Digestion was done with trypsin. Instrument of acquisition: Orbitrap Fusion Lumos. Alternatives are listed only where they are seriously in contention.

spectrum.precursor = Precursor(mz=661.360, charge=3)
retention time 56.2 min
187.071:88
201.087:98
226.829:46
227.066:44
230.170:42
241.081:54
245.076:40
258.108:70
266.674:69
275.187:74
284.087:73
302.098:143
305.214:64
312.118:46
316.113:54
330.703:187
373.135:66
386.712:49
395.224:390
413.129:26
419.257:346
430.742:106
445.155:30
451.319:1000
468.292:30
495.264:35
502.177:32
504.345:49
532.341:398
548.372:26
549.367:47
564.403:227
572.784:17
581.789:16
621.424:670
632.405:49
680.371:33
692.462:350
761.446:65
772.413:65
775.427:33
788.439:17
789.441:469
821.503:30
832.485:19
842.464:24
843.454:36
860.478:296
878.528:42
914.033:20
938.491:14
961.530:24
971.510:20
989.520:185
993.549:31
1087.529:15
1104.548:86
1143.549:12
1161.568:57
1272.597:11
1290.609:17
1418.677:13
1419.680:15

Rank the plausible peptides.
{"(tmtpro)-NLQEAEDGEAGLK(tmtpro)": "confident"}

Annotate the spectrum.
y1 (451.319) | y3 (621.424) | b4 (789.441) | b2 (532.341) | y4 (692.462) | b1 (419.257) | b5 (860.478) | y2 (564.403) | b6 (989.520) | int. EDG (302.098) | int. EA (201.087) | int. GE (187.071) | b7 (1104.548) | int. EDG-H2O (284.087) | int. QE (258.108) | int. AEDG (373.135) | b4-NH3 (772.413) | a4 (761.446) | intact tag (305.214) | b8 (1161.568) | int. AED (316.113) | a3 (632.405) | a2 (504.345) | int. ED-H2O (227.066) | y6 (878.528) | int. ED (245.076) | b5-NH3 (843.454) | y7 (993.549) | int. EAED (445.155) | y5 (821.503) | a6 (961.530) | b5-H2O (842.464) | b6-H2O (971.510) | a5 (832.485) | b9 (1290.609) | b11+i (1419.680) | b7-NH3 (1087.529) | b11 (1418.677) | b8-H2O (1143.549) | b9-H2O (1272.597)
Likely also present: (tmtpro)-ELGGNYYSDPDVPPR (3+, m/z 661.66): y4 (468.292) | y6 (680.371) | b5 (775.427) | b6 (938.491)